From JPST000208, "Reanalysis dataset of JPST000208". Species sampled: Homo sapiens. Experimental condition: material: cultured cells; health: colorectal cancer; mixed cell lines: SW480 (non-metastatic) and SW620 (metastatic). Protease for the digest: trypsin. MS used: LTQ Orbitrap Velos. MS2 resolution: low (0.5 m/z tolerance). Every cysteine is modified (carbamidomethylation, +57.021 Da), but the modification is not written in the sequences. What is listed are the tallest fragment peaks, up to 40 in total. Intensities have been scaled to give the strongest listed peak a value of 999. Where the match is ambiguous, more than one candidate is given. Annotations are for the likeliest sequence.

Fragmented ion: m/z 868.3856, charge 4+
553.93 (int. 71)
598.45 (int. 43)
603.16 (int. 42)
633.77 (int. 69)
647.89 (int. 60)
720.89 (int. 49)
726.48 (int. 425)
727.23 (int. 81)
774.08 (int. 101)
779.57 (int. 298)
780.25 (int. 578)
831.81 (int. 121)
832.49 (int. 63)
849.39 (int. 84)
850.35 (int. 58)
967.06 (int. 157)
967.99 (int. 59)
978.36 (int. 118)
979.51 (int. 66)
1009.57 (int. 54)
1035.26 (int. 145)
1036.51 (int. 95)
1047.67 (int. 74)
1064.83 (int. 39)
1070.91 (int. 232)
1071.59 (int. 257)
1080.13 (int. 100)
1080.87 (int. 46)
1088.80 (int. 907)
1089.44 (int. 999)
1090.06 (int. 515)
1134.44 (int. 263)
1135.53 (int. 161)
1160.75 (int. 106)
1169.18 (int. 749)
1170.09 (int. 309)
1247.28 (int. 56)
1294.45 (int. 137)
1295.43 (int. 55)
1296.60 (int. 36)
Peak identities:
- y16++, 967.06
- y18+++ +PF, 726.48
- y19++ +C, 1169.18
- y19+++, 779.57
- y21+++ +GV, 831.81
- y27+++, 1070.91
- b5, 603.16
- b8 +FVE, 978.36
- b9 +G, 1035.26
- b10 +V, 1134.44
- b26+++, 1036.51
- b27+++ +C, 1090.06
- b7 or y14-H2O++, 849.39
- y18++ or b18++, 1088.80
- y11 or b11, 1294.45
- b8 iso1, 979.51
- b10 iso1, 1135.53
Assignment: FLADRFVEGVCPFCGYEEARGDQCDKCGK
Posterior probability: 90%
Other contenders: none in contention
Chemical formula: C147H220N42O48S4 | Calculated monoisotopic mass: 3469.4948 Da | Precursor mass error: +5.3 ppm | Share of listed intensity explained: 57% | Bonds covered: 9 of 28 | Neutral mass: 3469.513 Da | Residues whose order the peaks leave open: F1-L2, A3-R5, F6-E8, P12-F13, C14-K26, G28-K29